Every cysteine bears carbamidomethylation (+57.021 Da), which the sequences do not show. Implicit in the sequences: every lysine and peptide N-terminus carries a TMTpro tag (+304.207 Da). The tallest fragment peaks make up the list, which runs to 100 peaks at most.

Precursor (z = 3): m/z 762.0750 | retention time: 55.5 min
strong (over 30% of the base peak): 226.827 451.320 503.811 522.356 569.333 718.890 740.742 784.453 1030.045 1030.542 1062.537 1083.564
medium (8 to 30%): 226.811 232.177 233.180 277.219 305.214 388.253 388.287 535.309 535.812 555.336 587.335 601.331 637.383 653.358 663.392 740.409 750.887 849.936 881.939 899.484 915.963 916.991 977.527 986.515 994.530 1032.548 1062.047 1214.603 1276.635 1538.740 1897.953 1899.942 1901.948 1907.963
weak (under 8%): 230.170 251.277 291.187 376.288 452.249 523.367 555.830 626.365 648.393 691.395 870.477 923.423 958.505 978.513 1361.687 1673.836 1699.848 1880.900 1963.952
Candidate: M[Oxidation]KGEMPSDFDAK
Confidence: near certain
Other candidates: -
Mods: oxidation on M1 | Molecular formula: C81[13C]21H165N17[15N]6O30S2 | Theoretical neutral mass: 2283.2061 Da | Error: -1.3 ppm | Intensity explained: 35% | Bond coverage: 9 of 11 | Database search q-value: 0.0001 | Observed mass: 2283.203 Da | Order not fixed by the main ion series: K2-E4
Matched peaks: y1 451.32, y2 522.36, y3 637.38, y4 784.45, y5 899.48, y6 986.52, y7 1083.56, y8 1214.60, y11 2+ 916.99, b1 452.25, b4 2+ 535.81, b5 2+ 601.33, b8 2+ 750.89, b10 2+ 881.94, p-CH4SO 3+ 740.74, intact tag 305.21

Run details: Digestion: trypsin. Spectrometer: Orbitrap Fusion Lumos.